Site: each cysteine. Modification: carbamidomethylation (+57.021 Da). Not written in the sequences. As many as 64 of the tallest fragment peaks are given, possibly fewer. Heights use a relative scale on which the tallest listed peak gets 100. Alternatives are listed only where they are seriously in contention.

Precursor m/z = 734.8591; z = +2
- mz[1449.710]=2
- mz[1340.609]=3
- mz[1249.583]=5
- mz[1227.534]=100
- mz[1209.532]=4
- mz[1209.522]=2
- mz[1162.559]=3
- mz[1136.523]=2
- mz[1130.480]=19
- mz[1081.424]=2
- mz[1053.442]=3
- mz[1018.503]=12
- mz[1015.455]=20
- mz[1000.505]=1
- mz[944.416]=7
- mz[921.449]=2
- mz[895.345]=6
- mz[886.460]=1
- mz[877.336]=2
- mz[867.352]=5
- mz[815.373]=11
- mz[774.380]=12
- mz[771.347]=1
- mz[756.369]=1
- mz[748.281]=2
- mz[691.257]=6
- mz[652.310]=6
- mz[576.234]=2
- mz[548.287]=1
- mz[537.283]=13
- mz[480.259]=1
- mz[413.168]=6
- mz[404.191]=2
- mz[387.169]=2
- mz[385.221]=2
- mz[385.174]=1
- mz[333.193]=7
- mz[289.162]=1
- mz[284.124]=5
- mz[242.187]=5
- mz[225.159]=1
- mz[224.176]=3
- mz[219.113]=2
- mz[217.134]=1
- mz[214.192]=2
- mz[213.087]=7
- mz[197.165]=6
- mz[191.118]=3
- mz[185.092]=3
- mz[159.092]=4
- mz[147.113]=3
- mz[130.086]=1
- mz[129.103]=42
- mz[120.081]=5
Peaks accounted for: 147.11 = y1 +K; 333.19 = y2 +W; 480.26 = y3 +F; 537.28 = y4 +G; 652.31 = y5 +D; 815.37 = y6 +Y; 944.42 = y7 +E; 1015.46 = y8 +A; 1130.48 = y9 +D; 1227.53 = y10 +P; 1340.61 = y11 +I; 242.19 = b2 +KI; 1136.52 = b10; 129.10 = y1-H2O; 130.09 = y1-NH3; 1209.52 = y10-H2O; 224.18 = b2-H2O; 225.16 = b2-NH3; 214.19 = a2; 185.09 = int PD-CO; 213.09 = int PD; 284.12 = int PDA; 413.17 = int PDAE; 576.23 = int PDAEY; 691.26 = int PDAEYD; 120.08 = imm(F); 159.09 = imm(W)
Ranked matches:
* KIPDAEYDGFWK (0.99)
Mods: none
Chemical formula: C70H97N15O20
Precursor error: +0.1 ppm
Matched intensity: 77%
Cleavages seen: 11 of 11
Source protein: Endoplasmin (LOC113506484, A0A7E5WWA9)
Location: 471-482
Measured neutral mass: 1467.704 Da
Residues whose order the peaks leave open: none

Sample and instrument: Species listed for the study: Spodoptera frugiperda and Trichoplusia ni. Recorded for this sample: strain: High Five; material: cells; extract: tryptic peptides, high pH reversed-phase prefractionated; method: MaxQuant Andromeda peak list, HCD FTMS. Enzyme: trypsin. Peaks come from MaxQuant's processed lists, in which most multiply charged fragments are given as 1+.